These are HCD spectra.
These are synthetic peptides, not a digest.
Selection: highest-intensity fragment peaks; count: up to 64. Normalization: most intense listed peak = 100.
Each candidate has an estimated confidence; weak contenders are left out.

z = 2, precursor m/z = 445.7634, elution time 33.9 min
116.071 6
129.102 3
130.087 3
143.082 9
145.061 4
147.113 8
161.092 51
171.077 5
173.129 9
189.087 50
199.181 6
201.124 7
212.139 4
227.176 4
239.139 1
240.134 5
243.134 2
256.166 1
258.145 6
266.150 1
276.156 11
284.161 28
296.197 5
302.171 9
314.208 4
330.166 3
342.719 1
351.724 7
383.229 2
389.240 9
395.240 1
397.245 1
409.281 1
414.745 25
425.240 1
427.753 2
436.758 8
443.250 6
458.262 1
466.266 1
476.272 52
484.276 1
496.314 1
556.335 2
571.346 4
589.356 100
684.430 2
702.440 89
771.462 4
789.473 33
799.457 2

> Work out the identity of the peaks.
y1-H2O 129.102, y1-NH3 130.087, y1 147.113, a2 161.092, b2-H2O 171.077, internal-SI-CO 173.129, b2 189.087, internal-IL-CO 199.181, internal-SI 201.124, internal-IL 227.176, internal-LE 243.134, y2-H2O 258.145, y2 276.156, b3-H2O 284.161, internal-SIL-H2O 296.197, b3 302.171, internal-SIL 314.208, internal-SLE 330.166, y6-H2O 2+ 342.719, y6 2+ 351.724, y3 389.240, y7 2+ 395.240, b4-H2O 397.245, precursor-H2O 2+ 436.758, internal-LSLE 443.250, y4-H2O 458.262, y4 476.272, b5-H2O 484.276, y5-H2O 571.346, y5 589.356, y6-H2O 684.430, y6 702.440, y7-H2O 771.462, y7 789.473

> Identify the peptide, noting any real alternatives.
TSILSLEK, confident, 99%

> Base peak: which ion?
The ion at m/z 589.356 is y5, corresponding to the last 5 residues (LSLEK), charge 1+.

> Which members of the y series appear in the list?
y1, y2, y3, y4, y5, y6 and y7.